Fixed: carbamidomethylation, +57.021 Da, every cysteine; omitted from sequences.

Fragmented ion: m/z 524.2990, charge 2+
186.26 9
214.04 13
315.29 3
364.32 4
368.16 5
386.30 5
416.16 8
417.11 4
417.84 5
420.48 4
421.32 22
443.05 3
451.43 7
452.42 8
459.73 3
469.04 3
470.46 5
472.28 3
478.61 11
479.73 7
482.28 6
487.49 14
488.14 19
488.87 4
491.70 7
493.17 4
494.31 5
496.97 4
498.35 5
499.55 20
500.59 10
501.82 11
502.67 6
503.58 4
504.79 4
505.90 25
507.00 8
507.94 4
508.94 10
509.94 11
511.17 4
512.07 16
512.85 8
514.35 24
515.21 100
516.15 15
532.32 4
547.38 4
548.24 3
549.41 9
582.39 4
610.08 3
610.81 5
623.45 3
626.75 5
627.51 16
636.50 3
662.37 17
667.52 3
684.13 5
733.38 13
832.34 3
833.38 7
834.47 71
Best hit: NVTAIQGPGGK[Label:13C(6)], very strong, 99%
Monoisotopic mass: 1046.5816 Da
Explained intensity: 48%
Bonds covered: 6 of 10
Source protein: Isocitrate dehydrogenase [NAD] subunit alpha, mitochondrial (Idh3a, Q9D6R2)
Protein positions: 67-77
Assignments: 186.26 = a2 | 214.04 = b2 | 315.29 = b3 | 364.32 = y4 | 368.16 = b4-H2O | 386.30 = b4 | 421.32 = y5 | 482.28 = b5-NH3 | 499.55 = b5 | 515.21 = precursor-H2O++ | 532.32 = y6-NH3 | 549.41 = y6 | 627.51 = b6 | 662.37 = y7 | 733.38 = y8 | 834.47 = y9

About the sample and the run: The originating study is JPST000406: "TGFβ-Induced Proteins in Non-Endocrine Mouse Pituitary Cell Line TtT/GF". Sampled organism(s): Mus musculus. Conditions of this sample: strain: TtT/GF; material: cultured cells; silac mix: vehicle (light) and TGFβ (heavy); fraction: fraction 20. Proteolysis: trypsin. Instrument of acquisition: LTQ Orbitrap. The fragment scans are low resolution (about ±0.5 m/z).